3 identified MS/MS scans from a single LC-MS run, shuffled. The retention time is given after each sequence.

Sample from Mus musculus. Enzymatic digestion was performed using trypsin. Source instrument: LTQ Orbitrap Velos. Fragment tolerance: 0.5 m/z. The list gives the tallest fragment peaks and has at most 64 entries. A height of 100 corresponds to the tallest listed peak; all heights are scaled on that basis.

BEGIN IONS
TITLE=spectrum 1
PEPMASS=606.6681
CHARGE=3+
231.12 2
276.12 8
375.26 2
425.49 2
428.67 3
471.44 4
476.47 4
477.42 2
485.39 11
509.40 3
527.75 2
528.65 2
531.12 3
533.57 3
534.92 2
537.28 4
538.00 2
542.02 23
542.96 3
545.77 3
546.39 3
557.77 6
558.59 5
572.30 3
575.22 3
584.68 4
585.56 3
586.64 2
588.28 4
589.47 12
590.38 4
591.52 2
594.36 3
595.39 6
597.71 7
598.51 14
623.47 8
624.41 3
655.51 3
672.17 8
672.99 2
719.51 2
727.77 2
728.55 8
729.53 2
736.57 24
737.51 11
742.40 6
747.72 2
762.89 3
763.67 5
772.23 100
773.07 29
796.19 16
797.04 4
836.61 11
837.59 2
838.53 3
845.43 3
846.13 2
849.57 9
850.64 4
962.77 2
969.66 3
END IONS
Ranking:
1. FKAEHDQLLLNYAKK (prob. 99%)
Assignments:
b2	276.12
y7++	425.49
b8++	485.39
y4	509.40
b9++	542.02
b10-H2O++	589.47
b10++	598.51
y5	623.47
y5 M+1	624.41
b11++	655.51
y11++	672.17
y6 or y12++	736.57
y13++	772.23
y7	849.57
y7 M+1	850.64
y8	962.77
b8	969.66
Retention time: 20.8 min

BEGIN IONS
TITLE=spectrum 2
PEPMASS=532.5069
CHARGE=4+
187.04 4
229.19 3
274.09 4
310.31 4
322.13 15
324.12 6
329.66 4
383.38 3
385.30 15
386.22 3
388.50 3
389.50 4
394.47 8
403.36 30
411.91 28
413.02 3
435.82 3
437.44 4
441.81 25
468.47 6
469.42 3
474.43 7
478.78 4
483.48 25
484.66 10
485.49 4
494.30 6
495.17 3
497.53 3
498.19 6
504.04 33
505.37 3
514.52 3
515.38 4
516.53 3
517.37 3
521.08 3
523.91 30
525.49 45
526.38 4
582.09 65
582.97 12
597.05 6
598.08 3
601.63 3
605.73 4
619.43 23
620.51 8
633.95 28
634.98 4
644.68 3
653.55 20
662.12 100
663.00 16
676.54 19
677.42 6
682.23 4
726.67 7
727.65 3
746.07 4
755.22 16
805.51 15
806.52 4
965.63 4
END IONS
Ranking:
1. RVEFSGEC[Carbamidomethyl]LNLGDRGFDR (prob. 99%)
Assignments:
b3	385.30
b3 M+1	386.22
b7-H2O++	394.47
b7++	403.36
y7++	411.91
y3	437.44
y11+++	441.81
b8++	483.48
y4	494.30
y13+++	504.04
b4-NH3	515.38
y9++	525.49
y10++	582.09
b10++	597.05
b5	619.43
b5 M+1	620.51
b11++	653.55
y11++	662.12
b6	676.54
b6 M+1	677.42
y12++	726.67
y13++	755.22
b7	805.51
b7 M+1	806.52
b8	965.63
Retention time: 28.9 min

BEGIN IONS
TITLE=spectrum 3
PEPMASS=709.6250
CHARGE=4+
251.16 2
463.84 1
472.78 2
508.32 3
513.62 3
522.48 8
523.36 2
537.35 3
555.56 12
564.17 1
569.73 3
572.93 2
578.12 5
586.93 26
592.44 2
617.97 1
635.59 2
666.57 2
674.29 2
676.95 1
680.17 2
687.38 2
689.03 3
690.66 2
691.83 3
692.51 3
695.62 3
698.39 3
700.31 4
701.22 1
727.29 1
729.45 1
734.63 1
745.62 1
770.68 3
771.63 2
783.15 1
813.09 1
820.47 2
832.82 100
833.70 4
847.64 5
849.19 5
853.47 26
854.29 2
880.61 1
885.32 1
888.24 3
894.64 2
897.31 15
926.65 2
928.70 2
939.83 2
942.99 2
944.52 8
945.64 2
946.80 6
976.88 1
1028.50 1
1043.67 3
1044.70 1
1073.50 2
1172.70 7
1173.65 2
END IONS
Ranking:
1. DYVDHVSQVEPVDGVVLVDPELVKGK (prob. 99%)
Assignments:
a2	251.16
b9++	522.48
y16+++	555.56
b10++	586.93
y7	770.68
y7 M+1	771.63
y16++	832.82
y24+++	853.47
y17-H2O++	888.24
y17++	897.31
b8	944.52
b8 M+1	945.64
y18++	946.80
b9	1043.67
b9 M+1	1044.70
b10	1172.70
b10 M+1	1173.65
Retention time: 38.6 min